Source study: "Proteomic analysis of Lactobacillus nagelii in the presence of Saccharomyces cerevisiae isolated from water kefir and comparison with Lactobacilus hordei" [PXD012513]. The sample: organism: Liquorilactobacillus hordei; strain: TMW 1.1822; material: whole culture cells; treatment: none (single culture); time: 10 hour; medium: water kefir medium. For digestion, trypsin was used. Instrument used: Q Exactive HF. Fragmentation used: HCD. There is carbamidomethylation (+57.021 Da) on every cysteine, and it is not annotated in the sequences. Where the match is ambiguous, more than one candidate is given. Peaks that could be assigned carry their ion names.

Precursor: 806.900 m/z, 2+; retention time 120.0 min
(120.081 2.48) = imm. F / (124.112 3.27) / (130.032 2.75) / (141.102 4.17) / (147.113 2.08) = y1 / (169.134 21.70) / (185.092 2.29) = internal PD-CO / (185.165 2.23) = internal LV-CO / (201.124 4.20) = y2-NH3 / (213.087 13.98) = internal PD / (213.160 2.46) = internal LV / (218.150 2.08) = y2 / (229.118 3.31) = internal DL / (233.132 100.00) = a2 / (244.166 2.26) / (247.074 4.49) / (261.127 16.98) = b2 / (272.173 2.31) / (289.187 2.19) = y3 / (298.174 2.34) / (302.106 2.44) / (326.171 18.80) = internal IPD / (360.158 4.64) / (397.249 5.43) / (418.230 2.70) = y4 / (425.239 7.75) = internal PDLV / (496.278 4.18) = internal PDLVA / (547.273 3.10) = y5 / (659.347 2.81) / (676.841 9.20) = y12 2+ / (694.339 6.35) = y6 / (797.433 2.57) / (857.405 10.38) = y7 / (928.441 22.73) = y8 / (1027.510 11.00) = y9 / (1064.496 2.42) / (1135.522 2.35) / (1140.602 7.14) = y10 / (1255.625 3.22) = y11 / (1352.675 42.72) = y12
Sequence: M[+15.9949]IPDLVAYFEEAAK
Conf.: confident, 99%
PTMs: oxidation on M1 | Monoisotopic mass: 1611.7854 Da | Share of listed intensity explained: 82% | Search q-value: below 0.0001 | Protein's organism: Liquorilactobacillus hordei | Neutral mass: 1611.785 Da | Stretches of unproven order: M1-I2